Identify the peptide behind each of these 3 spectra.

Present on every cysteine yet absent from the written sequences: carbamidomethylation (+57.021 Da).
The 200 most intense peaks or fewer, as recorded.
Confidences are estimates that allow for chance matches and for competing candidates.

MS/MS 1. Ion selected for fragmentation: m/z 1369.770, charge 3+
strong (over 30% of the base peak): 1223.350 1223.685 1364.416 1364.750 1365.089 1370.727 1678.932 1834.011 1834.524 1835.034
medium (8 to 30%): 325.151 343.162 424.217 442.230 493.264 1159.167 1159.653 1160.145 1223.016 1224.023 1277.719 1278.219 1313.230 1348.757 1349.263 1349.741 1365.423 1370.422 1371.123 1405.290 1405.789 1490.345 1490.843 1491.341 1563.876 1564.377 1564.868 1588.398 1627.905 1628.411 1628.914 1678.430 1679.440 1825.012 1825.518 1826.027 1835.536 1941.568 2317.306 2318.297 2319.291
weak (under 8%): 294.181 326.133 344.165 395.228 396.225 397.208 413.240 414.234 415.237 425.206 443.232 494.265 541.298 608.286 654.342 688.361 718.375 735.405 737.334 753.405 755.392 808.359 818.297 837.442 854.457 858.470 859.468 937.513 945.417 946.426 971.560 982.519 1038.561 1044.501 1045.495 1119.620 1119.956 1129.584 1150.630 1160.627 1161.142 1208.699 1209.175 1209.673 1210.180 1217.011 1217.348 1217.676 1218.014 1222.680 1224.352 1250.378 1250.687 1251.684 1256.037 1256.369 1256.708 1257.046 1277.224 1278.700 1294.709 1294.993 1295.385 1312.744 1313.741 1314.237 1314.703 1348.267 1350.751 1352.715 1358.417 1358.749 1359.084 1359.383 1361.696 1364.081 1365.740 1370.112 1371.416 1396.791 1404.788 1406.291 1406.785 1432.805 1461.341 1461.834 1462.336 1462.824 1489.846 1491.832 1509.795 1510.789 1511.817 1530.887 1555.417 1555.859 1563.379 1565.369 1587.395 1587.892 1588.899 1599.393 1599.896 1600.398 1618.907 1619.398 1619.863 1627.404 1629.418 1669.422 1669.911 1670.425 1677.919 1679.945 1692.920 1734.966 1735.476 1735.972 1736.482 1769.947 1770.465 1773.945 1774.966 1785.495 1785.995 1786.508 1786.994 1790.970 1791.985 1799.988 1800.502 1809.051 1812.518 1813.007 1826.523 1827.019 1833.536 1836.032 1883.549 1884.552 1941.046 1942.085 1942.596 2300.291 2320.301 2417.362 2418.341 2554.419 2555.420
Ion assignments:
- y5, 493.264
- y6, 608.286
- y7, 737.334
- y8, 808.359
- y9, 945.417
- y10, 1044.501
- y15, 1509.795
- y15^2, 755.392
- y22, 2317.306
- y22^2, 1159.167
- y23^2, 1208.699
- y24^2, 1277.224
- y25^2, 1312.744
- y27^2, 1404.788
- y28^2, 1461.341
- y29^2, 1489.846
- y30^2, 1563.379
- y32^2, 1627.404
- y33^2, 1677.919
- y36^2, 1833.536
- b3, 343.162
- b4, 442.230
- b7, 753.405
- b8, 854.457
- b10, 982.519
- b11, 1129.584
- b18, 1790.970
- b26^2, 1348.267
- y22-NH3, 2300.291
- y22-NH3^2, 1150.630
- y32-NH3^2, 1618.907
- y33-NH3^2, 1669.422
- y36-NH3^2, 1825.012
- b3-H2O, 325.151
- b3-NH3, 326.133
- b4-H2O, 424.217
- b4-NH3, 425.206
- b7-H2O, 735.405
- b8-NH3, 837.442
- b18-NH3, 1773.945
- a4, 414.234
- parent-NH3^3, 1364.081
- int PTLT, 413.240
- int PTLTGA, 541.298
- b3+i, 344.165
- a4+i, 415.237
- b4+i, 443.232
- y5+i, 494.265
- y9+i, 946.426
- y24^2+i, 1277.719
- y24^2+2i, 1278.219
- parent-NH3^3+i, 1364.416
- parent-NH3^3+2i, 1364.750
- parent-NH3^3+3i, 1365.089
- y28^2+i, 1461.834
- y28^2+2i, 1462.336
- y29^2+i, 1490.345
- y29^2+2i, 1490.843
- y29^2+3i, 1491.341
- y15+i, 1510.789
- y32-NH3^2+i, 1619.398
- y33-NH3^2+i, 1669.911
- y33-NH3^2+2i, 1670.425
- b18+i, 1791.985
- y36-NH3^2+i, 1825.518
- y36-NH3^2+2i, 1826.027
- y36-NH3^2+3i, 1826.523
- y22+i, 2318.297
- y22+2i, 2319.291
- y22+3i, 2320.301
Interpretation: QVDVPTLTGAFGILAAHVPTLQVLRPGLVVVHAEDGTTSK - almost certain
Chemical formula: C185H304N50O55
Calculated mass: 4106.2528 Da
Explained intensity: 31%
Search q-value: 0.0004
From protein: ATP synthase F(1) complex subunit delta, mitochondrial (ATP5F1D, P30049)

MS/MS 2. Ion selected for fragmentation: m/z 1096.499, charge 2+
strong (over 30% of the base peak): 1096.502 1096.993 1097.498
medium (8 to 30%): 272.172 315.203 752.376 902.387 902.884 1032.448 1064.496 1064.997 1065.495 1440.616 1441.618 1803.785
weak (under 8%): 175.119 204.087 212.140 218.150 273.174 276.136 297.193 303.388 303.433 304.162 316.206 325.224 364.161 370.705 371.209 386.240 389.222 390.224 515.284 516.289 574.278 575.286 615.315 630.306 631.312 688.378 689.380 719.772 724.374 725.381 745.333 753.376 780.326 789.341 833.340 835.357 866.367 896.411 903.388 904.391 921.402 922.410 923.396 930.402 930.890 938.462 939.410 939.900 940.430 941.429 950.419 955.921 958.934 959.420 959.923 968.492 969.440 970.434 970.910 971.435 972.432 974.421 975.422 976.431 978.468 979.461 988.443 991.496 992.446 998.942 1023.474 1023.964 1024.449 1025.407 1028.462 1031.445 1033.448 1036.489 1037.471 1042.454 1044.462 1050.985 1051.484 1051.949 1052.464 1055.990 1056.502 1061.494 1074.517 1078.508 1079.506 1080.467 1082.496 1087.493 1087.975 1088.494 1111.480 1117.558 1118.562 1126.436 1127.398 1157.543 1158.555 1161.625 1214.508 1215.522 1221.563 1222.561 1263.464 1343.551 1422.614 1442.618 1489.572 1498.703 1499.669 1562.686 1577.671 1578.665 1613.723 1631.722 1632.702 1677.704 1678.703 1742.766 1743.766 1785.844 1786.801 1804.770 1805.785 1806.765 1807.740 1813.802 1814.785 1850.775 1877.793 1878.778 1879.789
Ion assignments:
- y2, 218.150
- y3, 315.203
- y4, 386.240
- y5, 515.284
- y6, 630.306
- y7, 745.333
- y9, 971.435
- y12, 1214.508
- y13, 1343.551
- y14, 1440.616
- y15, 1577.671
- y15^2, 789.341
- y17, 1803.785
- y17^2, 902.387
- y18^2, 958.934
- b2, 276.136
- b3, 389.222
- b5, 615.315
- b6, 752.376
- b8, 978.468
- b11, 1221.563
- b14, 1562.686
- b15, 1677.704
- b16, 1806.765
- b17, 1877.793
- b17^2, 939.410
- y3-H2O, 297.193
- y14-H2O, 1422.614
- y15-H2O^2, 780.326
- y18-NH3^2, 950.419
- b2-CH4SO, 212.140
- b3-CH4SO, 325.224
- b3-H2O, 371.209
- b6-CH4SO, 688.378
- b10-H2O, 1074.517
- b17-H2O^2, 930.402
- b17-NH3^2, 930.890
- parent-CH4SO^2, 1064.496
- parent-H2O^2, 1087.493
- parent-NH3^2, 1087.975
- parent^2, 1096.502
- int PEH, 364.161
- y3+i, 316.206
- b3+i, 390.224
- y5+i, 516.289
- y6+i, 631.312
- b6-CH4SO+i, 689.380
- b6+i, 753.376
- y17^2+i, 902.884
- y17^2+2i, 903.388
- y9+i, 972.432
- parent-CH4SO^2+i, 1064.997
- parent-CH4SO^2+2i, 1065.495
- b11+i, 1222.561
- y14+i, 1441.618
- y14+2i, 1442.618
- y15+i, 1578.665
- b15+i, 1678.703
Interpretation: M[+15.9949]KLPEHPEGGEPEDDEAPAK - almost certain
Chemical formula: C92H142N24O36S
Calculated mass: 2190.9739 Da
Explained intensity: 53%
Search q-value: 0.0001
From protein: Cell growth-regulating nucleolar protein (LYAR, Q9NX58)

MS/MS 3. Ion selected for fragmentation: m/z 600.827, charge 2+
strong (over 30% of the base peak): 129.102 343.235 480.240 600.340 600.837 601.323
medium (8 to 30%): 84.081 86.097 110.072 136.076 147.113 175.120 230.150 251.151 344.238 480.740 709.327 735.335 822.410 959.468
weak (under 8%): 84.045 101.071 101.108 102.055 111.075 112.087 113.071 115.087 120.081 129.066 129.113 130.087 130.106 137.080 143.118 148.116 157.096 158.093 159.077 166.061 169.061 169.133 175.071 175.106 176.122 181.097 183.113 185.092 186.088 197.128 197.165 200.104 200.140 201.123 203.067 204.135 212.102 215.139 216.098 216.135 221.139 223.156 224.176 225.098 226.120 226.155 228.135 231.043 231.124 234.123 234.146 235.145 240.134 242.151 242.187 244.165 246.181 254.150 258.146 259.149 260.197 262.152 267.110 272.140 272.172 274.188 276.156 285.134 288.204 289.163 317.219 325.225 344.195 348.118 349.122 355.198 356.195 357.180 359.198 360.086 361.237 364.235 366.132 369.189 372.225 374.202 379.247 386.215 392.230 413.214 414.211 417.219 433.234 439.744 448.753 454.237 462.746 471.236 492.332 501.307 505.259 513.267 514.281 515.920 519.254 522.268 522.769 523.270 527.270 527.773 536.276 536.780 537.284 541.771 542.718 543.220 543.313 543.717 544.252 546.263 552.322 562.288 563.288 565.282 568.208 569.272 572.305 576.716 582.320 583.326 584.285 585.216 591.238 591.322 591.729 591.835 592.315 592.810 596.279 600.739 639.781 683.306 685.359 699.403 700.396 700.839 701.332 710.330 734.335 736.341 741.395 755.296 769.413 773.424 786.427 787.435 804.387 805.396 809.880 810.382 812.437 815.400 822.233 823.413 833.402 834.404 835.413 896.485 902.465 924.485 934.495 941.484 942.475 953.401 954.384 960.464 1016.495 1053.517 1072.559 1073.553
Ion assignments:
- y1, 175.120
- y3, 289.163
- y4, 417.219
- y5, 546.263
- y6, 709.327
- y7, 822.410
- y8, 959.468
- y8^2, 480.240
- y9, 1072.559
- b2, 242.187
- b3, 379.247
- b4, 492.332
- y1-NH3, 158.093
- y3-NH3, 272.140
- y7-NH3, 805.396
- y8-H2O^2, 471.236
- b2-H2O, 224.176
- b3-H2O, 361.237
- b9-NH3^2, 505.259
- a1, 101.108
- parent-NH3^2, 592.315
- int LHL, 364.235
- immonium E-H2O, 84.045
- immonium K-NH3, 84.081
- immonium L/I, 86.097
- immonium Q, 101.071
- immonium E, 102.055
- immonium H, 110.072
- immonium R-NH3, 112.087
- immonium R, 129.113
- immonium Y, 136.076
- immonium H+i, 111.075
- immonium Y+i, 137.080
- y1+i, 176.122
- y8^2+i, 480.740
- y6+i, 710.330
- y7+i, 823.413
- y8+i, 960.464
Interpretation: KLHLYEQGGR - almost certain
Chemical formula: C53H85N17O15
Calculated mass: 1199.6411 Da
Explained intensity: 30%
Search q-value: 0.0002
From protein: Ubinuclein-1 (UBN1, Q9NPG3)

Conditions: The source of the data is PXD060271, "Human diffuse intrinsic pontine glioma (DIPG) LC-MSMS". organism=Homo sapiens. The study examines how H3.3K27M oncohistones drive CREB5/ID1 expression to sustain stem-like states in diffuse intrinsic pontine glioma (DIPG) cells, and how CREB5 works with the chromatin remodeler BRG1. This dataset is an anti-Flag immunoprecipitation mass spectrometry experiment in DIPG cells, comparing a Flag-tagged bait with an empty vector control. The sample: material: cells; extract: anti-Flag immunoprecipitation. The sample was digested using trypsin. Run on Q Exactive HF, fragmented with HCD.